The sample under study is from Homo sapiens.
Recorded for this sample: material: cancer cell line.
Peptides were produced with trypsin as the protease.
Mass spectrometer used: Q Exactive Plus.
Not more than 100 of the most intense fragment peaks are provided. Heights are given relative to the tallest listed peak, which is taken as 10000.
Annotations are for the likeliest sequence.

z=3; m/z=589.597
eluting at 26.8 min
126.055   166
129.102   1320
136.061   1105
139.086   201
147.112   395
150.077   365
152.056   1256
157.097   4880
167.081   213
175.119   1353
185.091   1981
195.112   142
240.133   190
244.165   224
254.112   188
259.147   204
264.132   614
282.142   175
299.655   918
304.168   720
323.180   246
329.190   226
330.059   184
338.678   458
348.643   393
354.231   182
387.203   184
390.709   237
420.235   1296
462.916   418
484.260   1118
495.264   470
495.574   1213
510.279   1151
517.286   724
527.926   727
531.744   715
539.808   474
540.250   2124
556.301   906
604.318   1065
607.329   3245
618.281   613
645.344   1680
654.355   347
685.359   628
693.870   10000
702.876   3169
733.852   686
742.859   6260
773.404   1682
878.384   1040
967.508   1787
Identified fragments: 175.119: y1 | 510.279: y4 | 607.329: y5 | 304.168: y5++ | 185.091: b2 | 282.142: b3 | 338.678: y6-H3PO4++ | 773.404: y7-H3PO4 | 387.203: y7-H3PO4++ | 967.508: y9-H3PO4 | 484.260: y9-H3PO4++ | 742.859: y13-H3PO4++ | 167.081: b2-H2O | 264.132: b3-H2O | 517.286: b5-H2O | 259.147: b5-H2O++ | 604.318: b6-H3PO4 | 878.384: b8-H2O | 531.744: b10-H3PO4++ | 157.097: a2 | 195.112: internal PP
ID: SPPPRS(+79.97)PPPS(+79.97)PPTHR
Assignment confidence: 80%
Other possibilities: S(+79.97)PPPRSPPPS(+79.97)PPTHR - 15%
Same sequence; the site is what is uncertain.
Source protein: Nuclear envelope pore membrane protein POM 121 (POM121, Q96HA1) | Position in protein: 179-193 | Protein's organism: Homo sapiens | Neutral mass: 1765.769 Da